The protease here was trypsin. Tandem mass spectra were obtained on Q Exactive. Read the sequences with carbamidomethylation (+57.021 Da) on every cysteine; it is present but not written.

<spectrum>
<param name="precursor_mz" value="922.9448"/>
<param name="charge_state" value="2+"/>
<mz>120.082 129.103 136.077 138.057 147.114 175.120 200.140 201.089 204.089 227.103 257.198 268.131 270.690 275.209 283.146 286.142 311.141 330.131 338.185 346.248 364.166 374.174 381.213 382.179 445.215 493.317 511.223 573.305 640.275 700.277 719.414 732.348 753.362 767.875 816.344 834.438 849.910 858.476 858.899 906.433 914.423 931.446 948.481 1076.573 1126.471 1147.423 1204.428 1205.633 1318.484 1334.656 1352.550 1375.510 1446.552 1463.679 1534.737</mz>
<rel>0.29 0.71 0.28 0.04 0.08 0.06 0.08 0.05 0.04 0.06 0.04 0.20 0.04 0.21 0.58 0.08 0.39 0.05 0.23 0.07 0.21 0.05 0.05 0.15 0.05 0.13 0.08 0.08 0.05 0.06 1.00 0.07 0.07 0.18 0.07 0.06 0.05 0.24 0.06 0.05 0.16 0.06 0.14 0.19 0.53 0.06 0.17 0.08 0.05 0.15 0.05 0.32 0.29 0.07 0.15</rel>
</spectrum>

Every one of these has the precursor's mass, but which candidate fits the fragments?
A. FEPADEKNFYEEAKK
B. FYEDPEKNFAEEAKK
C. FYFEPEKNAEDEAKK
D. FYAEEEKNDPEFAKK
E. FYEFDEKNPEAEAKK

It is D, FYAEEEKNDPEFAKK. The counts of b and y ions that match are 5 for A, 6 for B, 6 for C, 19 for D and 6 for E.

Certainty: firm
Assignments: 147.114 (y1), 275.209 (y2), 346.248 (y3), 493.317 (y4), 719.414 (y6), 834.438 (y7), 948.481 (y8), 1076.573 (y9), 1205.633 (y10), 1334.656 (y11), 1463.679 (y12), 732.348 (y12 2+), 1534.737 (y13), 767.875 (y13 2+), 311.141 (b2), 382.179 (b3), 511.223 (b4), 1126.471 (b9), 1352.550 (b11), 129.103 (y1-H2O), 257.198 (y2-H2O), 931.446 (y8-NH3), 364.166 (b3-H2O), 283.146 (a2), 914.423 (prec-NH3 2+), 200.140 (internal AK), 201.089 (internal AE), 227.103 (internal PE), 330.131 (internal AEE), 374.174 (internal PEF), 573.305 (internal PEFAK), 120.082 (F immonium), 136.077 (Y immonium)